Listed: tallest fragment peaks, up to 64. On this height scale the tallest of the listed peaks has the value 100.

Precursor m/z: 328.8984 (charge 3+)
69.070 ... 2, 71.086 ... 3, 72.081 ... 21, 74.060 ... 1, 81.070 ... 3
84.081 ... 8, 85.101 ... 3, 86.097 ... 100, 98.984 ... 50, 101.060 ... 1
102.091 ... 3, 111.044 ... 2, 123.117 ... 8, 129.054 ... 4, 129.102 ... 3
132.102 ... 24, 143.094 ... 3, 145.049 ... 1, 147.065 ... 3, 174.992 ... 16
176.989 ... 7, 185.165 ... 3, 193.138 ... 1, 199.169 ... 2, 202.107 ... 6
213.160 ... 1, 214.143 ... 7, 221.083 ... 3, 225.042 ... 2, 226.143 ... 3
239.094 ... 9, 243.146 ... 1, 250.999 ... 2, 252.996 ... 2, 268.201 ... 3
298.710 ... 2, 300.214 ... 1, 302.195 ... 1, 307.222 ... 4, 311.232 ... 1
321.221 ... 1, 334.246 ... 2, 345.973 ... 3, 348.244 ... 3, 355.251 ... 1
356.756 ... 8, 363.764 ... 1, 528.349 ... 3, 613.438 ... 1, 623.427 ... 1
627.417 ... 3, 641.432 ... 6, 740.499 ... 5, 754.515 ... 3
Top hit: KLKTGLIVL
Conf.: likely
Assigned peaks: Imm-V = 72.081, Imm-T = 74.060, Imm-K-NH3 = 84.081, Imm-L/I = 86.097, y1 = 132.102, y2-H2O = 213.160, b6++ = 321.221, b5 = 528.349, a6 = 613.438, b6-H2O = 623.427, b6 = 641.432, b7 = 754.515

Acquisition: Taxonomy: Homo sapiens. The sample: material: kidney tumour tissue; clinical group: renal cell carcinoma; extract: HLA class I immunopeptides (W6/32 immunoprecipitation); fraction: 7. The spectra come from peptides that were not subjected to protease digestion. Data were collected on Q Exactive HF.